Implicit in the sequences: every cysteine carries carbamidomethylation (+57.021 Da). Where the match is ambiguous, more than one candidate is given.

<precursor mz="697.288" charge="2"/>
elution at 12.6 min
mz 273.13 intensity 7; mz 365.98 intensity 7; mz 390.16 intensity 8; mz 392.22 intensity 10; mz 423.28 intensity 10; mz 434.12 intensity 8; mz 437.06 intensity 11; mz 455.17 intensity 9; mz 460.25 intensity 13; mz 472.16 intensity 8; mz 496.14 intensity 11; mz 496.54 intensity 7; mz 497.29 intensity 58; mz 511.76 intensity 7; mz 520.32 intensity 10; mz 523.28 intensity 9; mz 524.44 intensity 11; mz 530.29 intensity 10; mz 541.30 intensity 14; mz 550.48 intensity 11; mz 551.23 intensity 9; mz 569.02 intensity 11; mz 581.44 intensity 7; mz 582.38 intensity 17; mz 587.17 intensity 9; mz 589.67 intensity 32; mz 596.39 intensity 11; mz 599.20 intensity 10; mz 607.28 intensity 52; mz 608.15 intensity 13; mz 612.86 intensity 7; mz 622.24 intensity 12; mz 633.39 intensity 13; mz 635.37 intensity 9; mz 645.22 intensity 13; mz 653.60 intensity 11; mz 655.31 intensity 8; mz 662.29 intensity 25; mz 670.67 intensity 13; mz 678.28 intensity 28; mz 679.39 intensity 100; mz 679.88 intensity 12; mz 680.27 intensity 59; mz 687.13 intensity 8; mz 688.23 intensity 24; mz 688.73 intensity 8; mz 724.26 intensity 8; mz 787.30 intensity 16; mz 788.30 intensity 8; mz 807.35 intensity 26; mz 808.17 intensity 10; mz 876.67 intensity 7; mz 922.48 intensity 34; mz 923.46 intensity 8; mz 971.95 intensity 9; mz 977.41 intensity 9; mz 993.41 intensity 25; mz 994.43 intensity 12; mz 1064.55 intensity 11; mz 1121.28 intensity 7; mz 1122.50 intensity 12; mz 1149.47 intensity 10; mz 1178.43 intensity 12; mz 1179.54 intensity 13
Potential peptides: {"SQGGAADEASCNAR": "99%"}
Mods: only the fixed ones
Chemical formula: C51H84N20O24S
Theoretical neutral mass: 1392.5688 Da
Cleavages seen: 9 of 13
Measured neutral mass: 1392.561 Da
Order not shown by the fragments: S1-Q2, C11-R14
Fragment matches: b3 273.13, b6-17 455.17, b6 472.16, y9^2 497.29, y4 520.32, b7 587.17, y12^2 589.67, y5 607.28, y5 13C 608.15, y6 678.28, parent-18^2 688.23, b9 787.30, b9 13C 788.30, y7 807.35, y7 13C 808.17, y8 922.48, y8 13C 923.46, y9 993.41, y9 13C 994.43, y10 1064.55, y12 1178.43

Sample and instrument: Source species: Prymnesium parvum. The sample: strain: 12B1; material: lyophilized cell pellet; extract: tryptic peptides (urea/SDS lysate). The sample was digested using trypsin. The spectra come from Orbitrap Fusion, and fragmentation was by CID. MS2 resolution: low (0.5 m/z tolerance).